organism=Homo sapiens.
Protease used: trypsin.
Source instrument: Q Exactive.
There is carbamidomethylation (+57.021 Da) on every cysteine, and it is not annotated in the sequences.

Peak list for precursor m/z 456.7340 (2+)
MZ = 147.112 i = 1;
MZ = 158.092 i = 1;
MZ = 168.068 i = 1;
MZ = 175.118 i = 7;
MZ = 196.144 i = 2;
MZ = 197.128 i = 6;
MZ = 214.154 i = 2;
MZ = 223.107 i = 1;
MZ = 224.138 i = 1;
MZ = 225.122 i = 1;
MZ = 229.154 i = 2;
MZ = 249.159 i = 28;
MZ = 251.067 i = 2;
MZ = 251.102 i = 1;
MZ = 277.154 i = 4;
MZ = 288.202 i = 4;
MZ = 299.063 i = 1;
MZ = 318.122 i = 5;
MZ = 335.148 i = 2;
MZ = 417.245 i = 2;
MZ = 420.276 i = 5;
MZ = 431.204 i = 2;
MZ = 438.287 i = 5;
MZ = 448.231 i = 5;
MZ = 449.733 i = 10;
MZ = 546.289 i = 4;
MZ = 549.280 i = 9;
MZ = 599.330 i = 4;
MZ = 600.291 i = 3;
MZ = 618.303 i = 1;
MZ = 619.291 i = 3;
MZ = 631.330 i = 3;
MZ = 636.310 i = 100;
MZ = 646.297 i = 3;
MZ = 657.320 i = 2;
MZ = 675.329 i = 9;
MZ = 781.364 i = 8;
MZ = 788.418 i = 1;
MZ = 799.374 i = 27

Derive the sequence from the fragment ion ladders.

At charge 2+, a precursor m/z of 456.7340 gives a neutral mass of 911.453 Da.

Starting from water plus a proton (19.018), the y series reads from the C-terminus:
y1 175.118: +156.100 = R
y2 335.148: +160.030 = C(+57.02)
y3 448.231: +113.083 = L/I
y4 549.280: +101.049 = T
y5 636.310: +87.030 = S
y6 799.374: +163.064 = Y
Last y ion to whole peptide (MH+): 113.09 = L/I

Peptide matched to the spectrum: LYSTLCR, computed mass 911.453 Da. Telling L from I takes more than these masses.

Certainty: high
Identified fragments: {"158.092": "y1-NH3", "175.118": "y1", "223.107": "internal-YS-CO", "249.159": "a2", "251.102": "internal-YS", "277.154": "b2", "318.122": "y2-NH3", "335.148": "y2", "431.204": "y3-NH3", "448.231": "y3", "549.280": "y4", "618.303": "y5-H2O", "619.291": "y5-NH3", "636.310": "y5", "781.364": "y6-H2O", "799.374": "y6"}